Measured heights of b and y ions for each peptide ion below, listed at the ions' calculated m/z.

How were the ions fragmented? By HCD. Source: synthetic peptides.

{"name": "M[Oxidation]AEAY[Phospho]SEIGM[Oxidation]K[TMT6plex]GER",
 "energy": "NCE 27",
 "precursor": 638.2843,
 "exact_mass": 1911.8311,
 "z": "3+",
 "mzs": [883.405,847.887,783.365,747.847,662.189,626.332,582.816,518.295,461.753,433.242,419.159,361.183,359.724,348.122,219.080,175.119],
 "intensities": [220,659,999,460,30,380,80,140,250,30,60,40,30,340,549,50],
 "annotation": ["y13++","y12++","y11++","y10++","b5","y9++","y8++","y7++","y6++","y5++","b4","y3","y4++","b3","b2","y1"]}

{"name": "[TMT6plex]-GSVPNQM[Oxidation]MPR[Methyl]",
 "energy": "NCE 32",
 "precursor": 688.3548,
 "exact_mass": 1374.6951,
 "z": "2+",
 "mzs": [1090.522,959.482,903.418,812.446,684.388,473.292,417.228,374.224,287.192,286.187,189.135],
 "intensities": [300,170,460,190,150,999,100,330,120,200,170],
 "annotation": ["b8","b7","y7","b6","b5","b3","y3","b2","b1","y2","y1"]}

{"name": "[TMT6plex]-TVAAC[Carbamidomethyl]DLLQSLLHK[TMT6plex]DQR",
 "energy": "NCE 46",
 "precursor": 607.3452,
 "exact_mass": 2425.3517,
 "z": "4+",
 "mzs": [1225.721,1138.689,1073.586,1025.605,960.502,912.521,847.418,751.421,733.936,732.391,677.394,613.364,572.361,569.848,513.306,501.323,456.764,430.286,388.235,331.218,303.178,175.119],
 "intensities": [30,10,20,40,90,60,899,10,40,70,60,120,539,40,70,999,110,529,10,290,829,190],
 "annotation": ["y8","y7","b8","y6","b7","y5","b6","b16+++","y10++","b5","y9++","y8++","b4","y7++","y6++","b3","y5++","b2","y4++","b1","y2","y1"]}

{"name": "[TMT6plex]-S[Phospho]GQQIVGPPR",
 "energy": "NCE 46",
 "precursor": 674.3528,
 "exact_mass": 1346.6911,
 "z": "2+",
 "mzs": [951.537,823.391,766.457,710.307,638.398,582.249,525.314,454.190,426.246,397.169,369.224,272.172,175.119],
 "intensities": [60,50,70,240,140,180,350,30,519,110,320,190,999],
 "annotation": ["y9","b5","y7","b4","y6","b3","y5","b2","y4","b1","y3","y2","y1"]}